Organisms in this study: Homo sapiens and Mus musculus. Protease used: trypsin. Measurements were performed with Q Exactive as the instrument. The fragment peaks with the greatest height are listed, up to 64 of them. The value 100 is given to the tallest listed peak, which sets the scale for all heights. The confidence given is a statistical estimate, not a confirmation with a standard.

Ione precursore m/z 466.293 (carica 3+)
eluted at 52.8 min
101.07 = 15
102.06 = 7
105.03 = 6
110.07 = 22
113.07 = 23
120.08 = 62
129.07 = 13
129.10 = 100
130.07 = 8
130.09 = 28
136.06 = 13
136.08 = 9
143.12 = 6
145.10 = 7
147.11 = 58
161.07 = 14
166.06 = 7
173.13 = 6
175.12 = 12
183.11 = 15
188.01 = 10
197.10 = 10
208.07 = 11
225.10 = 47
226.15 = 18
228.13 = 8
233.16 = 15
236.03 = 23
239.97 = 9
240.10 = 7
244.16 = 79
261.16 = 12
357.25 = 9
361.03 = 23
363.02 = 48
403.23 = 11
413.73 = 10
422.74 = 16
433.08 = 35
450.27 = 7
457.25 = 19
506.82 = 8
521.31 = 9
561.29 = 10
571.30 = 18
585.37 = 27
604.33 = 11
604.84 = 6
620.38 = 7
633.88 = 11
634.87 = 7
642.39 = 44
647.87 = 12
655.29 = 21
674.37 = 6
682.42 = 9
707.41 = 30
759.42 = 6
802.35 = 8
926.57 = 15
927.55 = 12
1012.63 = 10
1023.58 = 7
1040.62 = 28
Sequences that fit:
1) INSLRKNTILPK - 0.99
Theoretical neutral mass: 1395.8562 Da
Cleavages seen: 5 of 11
Measured neutral mass: 1395.857 Da
Order taken from the database: S3-I9
Identified fragments: 129.10 -> y1-H2O | 130.09 -> y1-NH3 | 147.11 -> y1 | 226.15 -> y2-H2O | 228.13 -> b2 | 244.16 -> y2 | 357.25 -> y3 | 585.37 -> y10²⁺ | 633.88 -> y11-NH3²⁺ | 642.39 -> y11²⁺ | 1012.63 -> a9 | 1023.58 -> b9-NH3 | 1040.62 -> b9